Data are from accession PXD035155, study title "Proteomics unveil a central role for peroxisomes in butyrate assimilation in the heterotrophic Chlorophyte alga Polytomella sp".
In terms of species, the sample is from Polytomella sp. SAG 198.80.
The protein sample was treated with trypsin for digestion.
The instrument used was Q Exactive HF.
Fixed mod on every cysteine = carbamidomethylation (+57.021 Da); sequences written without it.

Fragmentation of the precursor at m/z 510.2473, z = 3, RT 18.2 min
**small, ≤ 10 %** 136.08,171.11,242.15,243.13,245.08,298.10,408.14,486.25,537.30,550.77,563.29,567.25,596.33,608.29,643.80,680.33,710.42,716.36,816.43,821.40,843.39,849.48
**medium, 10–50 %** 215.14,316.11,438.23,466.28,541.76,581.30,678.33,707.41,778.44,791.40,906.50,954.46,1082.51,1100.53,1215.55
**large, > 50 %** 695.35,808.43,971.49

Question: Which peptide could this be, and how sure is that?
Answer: LEADEYLNDRYK (near certain, 99%)

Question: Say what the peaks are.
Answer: imm(Y) = 136.08, a2 = 215.14, b2 = 243.13, int DE = 245.08, int EAD-H2O = 298.10, int EAD = 316.11, int DEY = 408.14, y3 = 466.28, y7++ = 486.25, y8-H2O++ = 541.76, y8++ = 550.77, y4-H2O = 563.29, y4 = 581.30, y9++ = 608.29, y10++ = 643.80, y5-NH3 = 678.33, y5 = 695.35, y6-NH3 = 791.40, y6 = 808.43, y7-NH3 = 954.46, y7 = 971.49, y8-H2O = 1082.51, y8 = 1100.53, y9 = 1215.55
Probably co-isolated: LGAAGLVYQK (2+, m/z 510.30): b2 = 171.11, b3 = 242.15, y3 = 438.23, y4 = 537.30, y6 = 707.41, y7 = 778.44, y8 = 849.48, y9 = 906.50